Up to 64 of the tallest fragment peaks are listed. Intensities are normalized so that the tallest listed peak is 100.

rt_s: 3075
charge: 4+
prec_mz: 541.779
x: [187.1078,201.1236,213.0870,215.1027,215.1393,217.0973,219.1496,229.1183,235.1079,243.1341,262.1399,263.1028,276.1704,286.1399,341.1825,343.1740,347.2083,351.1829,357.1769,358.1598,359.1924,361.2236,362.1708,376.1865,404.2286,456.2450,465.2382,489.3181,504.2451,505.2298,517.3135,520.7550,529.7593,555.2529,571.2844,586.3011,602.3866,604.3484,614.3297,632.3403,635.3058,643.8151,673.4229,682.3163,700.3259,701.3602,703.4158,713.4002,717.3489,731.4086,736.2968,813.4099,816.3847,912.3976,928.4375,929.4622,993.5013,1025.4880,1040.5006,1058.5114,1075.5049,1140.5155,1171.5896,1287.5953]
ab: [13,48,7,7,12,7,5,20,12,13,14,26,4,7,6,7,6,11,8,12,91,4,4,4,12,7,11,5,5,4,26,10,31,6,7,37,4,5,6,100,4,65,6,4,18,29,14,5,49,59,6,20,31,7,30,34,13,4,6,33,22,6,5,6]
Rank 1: KFAGIDVFDIELDARDPDK - 0.99
Modified residues: none; Explained intensity: 84%; Backbone bonds with an ion: 14 of 18; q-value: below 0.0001; Protein's organism: Cupriavidus necator; Precursor neutral mass: 2163.087 Da
What each peak is: 262.1399 (y2), 359.1924 (y3), 701.3602 (y6), 351.1829 (y6++), 816.3847 (y7), 929.4622 (y8), 465.2382 (y8++), 1058.5114 (y9), 529.7593 (y9++), 1171.5896 (y10), 586.3011 (y10++), 643.8151 (y11++), 717.3489 (y12++), 276.1704 (b2), 347.2083 (b3), 404.2286 (b4), 517.3135 (b5), 632.3403 (b6), 731.4086 (b7), 993.5013 (b9), 341.1825 (y3-H2O), 1040.5006 (y9-H2O), 520.7550 (y9-H2O++), 635.3058 (y11-NH3++), 614.3297 (b6-H2O), 713.4002 (b7-H2O), 489.3181 (a5), 604.3484 (a6), 703.4158 (a7), 187.1078 (DV-CO internal), 201.1236 (ID-CO internal), 213.0870 (DP internal), 215.1027 (DV internal), 215.1393 (IE-CO internal), 229.1183 (ID internal), 235.1079 (FD-CO internal), 243.1341 (IE internal), 263.1028 (FD internal), 286.1399 (GID internal), 343.1740 (DAR internal), 357.1769 (AGID internal), 358.1598 (DIE internal), 362.1708 (DVF internal), 376.1865 (FDI internal), 505.2298 (FDIE internal)

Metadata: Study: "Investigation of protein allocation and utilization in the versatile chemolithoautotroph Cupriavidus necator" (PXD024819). Origin (species): Cupriavidus necator H16. Sample details: strain: H16 (DSM 428); genome: GCA_000009285.2; material: whole cells; setting: chemostat steady state; medium: minimal medium, ammonium limitation (fructose carbon source); dilution rate: 0.20 per hour. Digestion protease: trypsin. Instrument: Q Exactive HF (fragmentation by HCD).